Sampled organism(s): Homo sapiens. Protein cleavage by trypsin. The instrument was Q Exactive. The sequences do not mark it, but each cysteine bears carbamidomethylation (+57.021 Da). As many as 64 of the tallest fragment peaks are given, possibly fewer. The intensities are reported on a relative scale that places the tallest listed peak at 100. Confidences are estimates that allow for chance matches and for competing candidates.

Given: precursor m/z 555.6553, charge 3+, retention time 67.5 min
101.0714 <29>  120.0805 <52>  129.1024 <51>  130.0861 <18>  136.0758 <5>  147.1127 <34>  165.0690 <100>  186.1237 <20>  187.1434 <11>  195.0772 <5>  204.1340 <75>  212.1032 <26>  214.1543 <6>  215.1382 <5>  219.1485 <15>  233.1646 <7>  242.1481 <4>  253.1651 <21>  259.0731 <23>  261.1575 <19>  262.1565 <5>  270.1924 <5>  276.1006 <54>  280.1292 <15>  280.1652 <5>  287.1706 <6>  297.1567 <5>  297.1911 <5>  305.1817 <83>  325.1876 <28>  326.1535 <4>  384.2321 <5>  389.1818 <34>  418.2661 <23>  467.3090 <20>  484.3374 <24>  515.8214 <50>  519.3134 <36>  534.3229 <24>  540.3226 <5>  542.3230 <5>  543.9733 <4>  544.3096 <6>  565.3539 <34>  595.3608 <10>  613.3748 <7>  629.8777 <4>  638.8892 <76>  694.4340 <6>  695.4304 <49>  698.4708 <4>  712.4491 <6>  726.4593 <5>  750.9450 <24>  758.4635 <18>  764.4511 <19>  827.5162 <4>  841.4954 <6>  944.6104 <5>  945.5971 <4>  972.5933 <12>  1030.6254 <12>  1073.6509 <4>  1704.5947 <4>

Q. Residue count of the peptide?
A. Peptide length = 15 residues.

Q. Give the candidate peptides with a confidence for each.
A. LRGGM[Oxidation]QIFVKTLTGK, probability 99%

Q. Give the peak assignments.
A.
m/z 101.07: immonium Q
m/z 120.08: immonium F
m/z 129.10: y1-18
m/z 130.09: y1-17
m/z 147.11: y1
m/z 186.12: y2-18
m/z 204.13: y2
m/z 253.17: b2-17
m/z 270.19: b2
m/z 287.17: y3-18
m/z 305.18: y3
m/z 384.23: b4
m/z 389.18: M[Oxidation]QI internal
m/z 418.27: y4
m/z 519.31: y5
m/z 534.32: prec-64^3+

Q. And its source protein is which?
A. Polyubiquitin-C (UBC, P0CG48), residues 73 to 87 (not unique: other genes encoding it, 1).

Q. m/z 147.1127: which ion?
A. The peak at m/z 147.1127 is y1: the last residue (K), charge 1+.